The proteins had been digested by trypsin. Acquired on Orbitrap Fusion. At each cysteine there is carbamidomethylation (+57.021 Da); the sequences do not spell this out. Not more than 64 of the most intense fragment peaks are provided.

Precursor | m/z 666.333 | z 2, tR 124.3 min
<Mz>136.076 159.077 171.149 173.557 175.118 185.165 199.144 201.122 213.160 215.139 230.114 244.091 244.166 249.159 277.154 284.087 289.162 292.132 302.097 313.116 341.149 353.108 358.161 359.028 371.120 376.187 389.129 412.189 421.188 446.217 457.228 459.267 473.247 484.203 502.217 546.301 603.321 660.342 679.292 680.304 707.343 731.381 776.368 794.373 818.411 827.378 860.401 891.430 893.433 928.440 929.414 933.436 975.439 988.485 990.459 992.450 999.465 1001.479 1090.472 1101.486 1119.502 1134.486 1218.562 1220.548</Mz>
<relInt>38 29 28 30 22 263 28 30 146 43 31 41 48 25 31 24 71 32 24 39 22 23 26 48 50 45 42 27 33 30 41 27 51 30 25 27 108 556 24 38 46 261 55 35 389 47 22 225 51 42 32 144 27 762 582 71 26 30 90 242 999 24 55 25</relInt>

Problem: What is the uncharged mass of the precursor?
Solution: From (m/z − 1.00728) × 2 we get 1330.651 Da.

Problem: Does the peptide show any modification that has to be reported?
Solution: No reportable modification.

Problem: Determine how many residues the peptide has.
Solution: Peptide length = 15 residues.

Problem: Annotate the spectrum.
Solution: 175.118: y1+ +R, 289.162: y3+ +GG, 459.267: y5+ +AV, 546.301: y6+ +S, 603.321: y7+ +G, 660.342: y8+ +G, 731.381: y9+ +A, 818.411: y10+ +S, 933.436: y11+ +D, 990.459: y12+ +G, 1119.502: y13+ +E, 1218.562: y14+ +V, 213.160: b2+ +IV, 1101.486: y13-H2O+, 185.165: a2+, 159.077: int(SA), 284.087: int(EGD-H2O), 302.097: int(EGD), 389.129: int(EGDS)

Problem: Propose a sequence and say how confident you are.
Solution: IVEGDSAGGSAVGGR
Probability correct: 0.99

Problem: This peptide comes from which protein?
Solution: DNA gyrase subunit B (gyrB_1, A0A6N2RUV7), residues 458 to 472; the same sequence is also encoded elsewhere (other genes: 1).

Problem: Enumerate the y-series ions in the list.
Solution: y1, y3, y5, y6, y7, y8, y9, y10, y11, y12, y13 and y14.

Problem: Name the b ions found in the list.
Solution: b2.